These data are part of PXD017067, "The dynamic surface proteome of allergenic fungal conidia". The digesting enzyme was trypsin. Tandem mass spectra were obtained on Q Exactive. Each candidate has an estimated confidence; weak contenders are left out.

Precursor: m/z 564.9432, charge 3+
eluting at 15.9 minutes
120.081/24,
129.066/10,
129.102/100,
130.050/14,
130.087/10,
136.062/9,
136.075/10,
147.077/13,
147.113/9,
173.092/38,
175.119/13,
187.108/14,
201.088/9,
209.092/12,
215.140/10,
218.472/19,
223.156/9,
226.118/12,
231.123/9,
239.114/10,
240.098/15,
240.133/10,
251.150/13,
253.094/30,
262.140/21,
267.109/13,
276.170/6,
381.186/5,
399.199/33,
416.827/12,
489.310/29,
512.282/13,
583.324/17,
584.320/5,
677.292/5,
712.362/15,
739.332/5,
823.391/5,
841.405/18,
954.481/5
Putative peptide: NKEHTEIEEALHDK
Assignment confidence: confident, 99%
Other possibilities: -
PTMs: none | Monoisotopic mass: 1691.8115 Da | Precursor mass error: -2.2 ppm | Cleavages seen: 8 of 13
Peak annotations: {"147.113": "y1", "262.140": "y2", "399.199": "y3", "512.282": "y4", "583.324": "y5", "712.362": "y6", "841.405": "y7", "954.481": "y8", "739.332": "b6", "129.102": "y1-H2O", "130.087": "y1-NH3", "381.186": "y3-H2O", "823.391": "y7-H2O", "226.118": "b2-NH3"}